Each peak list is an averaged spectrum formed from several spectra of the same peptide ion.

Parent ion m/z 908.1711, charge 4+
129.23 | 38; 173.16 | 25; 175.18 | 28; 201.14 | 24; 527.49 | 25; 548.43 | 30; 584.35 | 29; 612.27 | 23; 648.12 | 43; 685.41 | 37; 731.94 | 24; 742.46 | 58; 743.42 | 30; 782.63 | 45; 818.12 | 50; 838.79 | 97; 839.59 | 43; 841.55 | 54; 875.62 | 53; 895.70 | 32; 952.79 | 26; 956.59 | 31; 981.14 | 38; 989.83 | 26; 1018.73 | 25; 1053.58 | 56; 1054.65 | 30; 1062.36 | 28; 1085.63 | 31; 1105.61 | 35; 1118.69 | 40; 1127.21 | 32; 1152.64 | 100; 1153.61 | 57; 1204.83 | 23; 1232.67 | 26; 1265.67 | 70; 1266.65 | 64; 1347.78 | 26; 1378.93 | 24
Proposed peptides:
- FLVDHPGGDDVLLSSTGK[Acetyl]DATDDFEDVGHSNTAR | very high, 98%
Chemical formula: C154H233N43O59
Calculated mass: 3628.6554 Da
Share of listed intensity explained: 63%
Residues the ladder does not order: F1-H5, P6-D10, S14-K18, S30-A33
Fragment annotation:
175.18  y(1) +R
548.43  y(5)
685.41  y(6) +H
742.46  y(7) +G
841.55  y(8) +V
956.59  y(9) +D
1085.63  y(10) +E
1232.67  y(11) +F
1347.78  y(12) +D
731.94  y(13)++ +D
782.63  y(14)++ +T
818.12  y(15)++ +A
875.62  y(16)++ +D
612.27  b(5)
1053.58  b(10)
527.49  b(10)++
1152.64  b(11) +V
1265.67  b(12) +L
1378.93  b(13) +L
989.83  b(19)-H2O++
743.42  y(7) isotope
1054.65  b(10) isotope
1153.61  b(11) isotope
1266.65  b(12) isotope

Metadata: Biological source: Zea mays. The fragmentation method was HCD. Fragment m/z values are accurate only to about 0.5.